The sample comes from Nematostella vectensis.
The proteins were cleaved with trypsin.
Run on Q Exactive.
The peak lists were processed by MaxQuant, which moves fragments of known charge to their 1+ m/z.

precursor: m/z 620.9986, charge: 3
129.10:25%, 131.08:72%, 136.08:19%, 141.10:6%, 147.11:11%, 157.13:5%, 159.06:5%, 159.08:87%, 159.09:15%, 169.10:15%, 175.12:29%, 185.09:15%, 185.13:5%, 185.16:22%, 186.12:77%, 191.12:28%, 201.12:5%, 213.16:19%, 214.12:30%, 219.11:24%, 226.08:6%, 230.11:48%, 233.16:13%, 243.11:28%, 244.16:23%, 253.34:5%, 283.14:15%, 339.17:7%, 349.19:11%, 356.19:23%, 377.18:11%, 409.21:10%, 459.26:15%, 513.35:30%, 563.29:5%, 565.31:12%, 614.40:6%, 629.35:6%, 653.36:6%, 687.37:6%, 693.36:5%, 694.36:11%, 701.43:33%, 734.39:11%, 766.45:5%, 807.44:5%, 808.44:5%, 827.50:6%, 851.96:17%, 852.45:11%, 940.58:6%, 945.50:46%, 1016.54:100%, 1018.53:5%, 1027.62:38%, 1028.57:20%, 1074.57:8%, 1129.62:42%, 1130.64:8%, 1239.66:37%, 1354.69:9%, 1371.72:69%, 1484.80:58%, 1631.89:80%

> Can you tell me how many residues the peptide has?
Its length is 17 residues.

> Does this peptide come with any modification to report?
No, none to report.

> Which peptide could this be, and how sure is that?
SAAFLNQLAEDSTPIKR (confident)

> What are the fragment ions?
a2 131.08, int LA-CO 157.13, b2 159.08, y1 175.12, int LA 185.13, int AF-CO 191.12, int AF 219.11, b3 230.11, int NQ 243.11, a4 349.19, int LNQ 356.19, b4 377.18, y4 513.35, y10²⁺ 565.31, y5 614.40, y11²⁺ 629.35, y6 701.43, y13-NH3²⁺ 734.39, y14-H2O²⁺ 807.44, y15²⁺ 851.96, y8 945.50, y9 1016.54, y10 1129.62, y11-H2O 1239.66, y12-NH3 1354.69, y12 1371.72, y13 1484.80, y14 1631.89